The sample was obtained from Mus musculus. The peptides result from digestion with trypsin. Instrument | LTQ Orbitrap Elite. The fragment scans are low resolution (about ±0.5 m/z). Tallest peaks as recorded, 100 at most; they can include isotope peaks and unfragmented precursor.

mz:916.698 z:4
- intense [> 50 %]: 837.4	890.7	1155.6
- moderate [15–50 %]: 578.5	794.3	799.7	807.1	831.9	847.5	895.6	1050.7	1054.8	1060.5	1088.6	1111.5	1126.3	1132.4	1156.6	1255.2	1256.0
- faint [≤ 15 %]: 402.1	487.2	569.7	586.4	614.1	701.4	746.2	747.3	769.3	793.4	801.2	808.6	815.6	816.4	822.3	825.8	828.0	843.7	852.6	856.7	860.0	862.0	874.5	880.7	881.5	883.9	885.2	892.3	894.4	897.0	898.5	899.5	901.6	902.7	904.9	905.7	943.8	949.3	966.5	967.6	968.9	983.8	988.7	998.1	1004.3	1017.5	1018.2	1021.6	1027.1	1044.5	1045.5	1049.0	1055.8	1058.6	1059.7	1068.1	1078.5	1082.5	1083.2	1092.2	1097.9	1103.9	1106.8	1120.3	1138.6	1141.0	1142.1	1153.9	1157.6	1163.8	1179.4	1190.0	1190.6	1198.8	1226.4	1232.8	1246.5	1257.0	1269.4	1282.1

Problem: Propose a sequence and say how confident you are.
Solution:
* C[+57.0215]QILVSDIDYKHPLHEWTC[+57.0215]LPDQNDVIQAR (99%)

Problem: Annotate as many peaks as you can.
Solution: b3 at 402.1, y4 at 487.2, y10^2 at 578.5, y5 at 586.4, y6 or b6 at 701.4, y7 at 815.6, b20^3 at 837.4, b15-H2O^2 or a8 at 901.6, y24^3 or b24^3 at 988.7, b25^3 at 1027.1, b9 at 1044.5, y26^3 at 1050.7, y9 at 1058.6, b17^2 at 1068.1, y10 at 1155.6, y10+i at 1156.6, b19^2 at 1198.8, b20^2 at 1255.2

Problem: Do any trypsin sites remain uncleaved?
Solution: 1, namely after K11.